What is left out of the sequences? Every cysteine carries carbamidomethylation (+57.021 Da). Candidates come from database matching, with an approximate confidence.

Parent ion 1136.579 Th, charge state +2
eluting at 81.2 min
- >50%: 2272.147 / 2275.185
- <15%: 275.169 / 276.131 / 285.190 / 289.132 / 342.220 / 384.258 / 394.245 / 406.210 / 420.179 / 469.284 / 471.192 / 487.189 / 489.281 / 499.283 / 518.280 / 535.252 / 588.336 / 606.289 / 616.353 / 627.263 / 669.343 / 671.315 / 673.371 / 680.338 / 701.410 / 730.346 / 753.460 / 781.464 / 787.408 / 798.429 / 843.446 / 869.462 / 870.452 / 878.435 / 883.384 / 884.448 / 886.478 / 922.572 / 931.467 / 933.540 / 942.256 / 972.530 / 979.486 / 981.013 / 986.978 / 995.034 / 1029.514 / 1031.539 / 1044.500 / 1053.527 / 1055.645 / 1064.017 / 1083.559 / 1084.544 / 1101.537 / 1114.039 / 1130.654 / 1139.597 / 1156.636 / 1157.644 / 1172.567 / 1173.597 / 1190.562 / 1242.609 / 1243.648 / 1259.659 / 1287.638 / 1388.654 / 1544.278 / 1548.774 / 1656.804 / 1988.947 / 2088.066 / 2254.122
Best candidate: AIVQGFGNVGSAAAFYLAEMGAK
Assignment confidence: very strong
Calculated mass: 2271.1358 Da
Cleavages seen: 13 of 22
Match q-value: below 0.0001
Order not shown by the fragments: A1-I2, Q4-G5, G10-S11, F15-L17, G21-K23
Fragment annotation:
| m/z | ion |
|---|---|
| 2272.147 | parent |
| 1988.947 | y20 |
| 886.478 | b9 |
| 673.371 | b7 |
| 787.408 | b8 |
| 469.284 | b5 |
| 606.289 | y6 |
| 275.169 | y3 |
| 394.245 | b4-H2O |
| 1044.500 | y21 2+ |
| 1084.544 | b12-NH3 |
| 535.252 | y5 |
| 1242.609 | y12 |
| 406.210 | y4 |
| 1029.514 | y9 |
| 1243.648 | b14 |
| 869.462 | b9-NH3 |
| 1083.559 | b12-H2O |
| 1656.804 | y17 |
| 616.353 | b6 |

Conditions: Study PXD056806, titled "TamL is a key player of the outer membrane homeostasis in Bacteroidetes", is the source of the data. Organism of origin: Flavobacterium johnsoniae. Sample details: medium: CYE medium. The digestion used trypsin. Spectra were acquired on timsTOF Pro.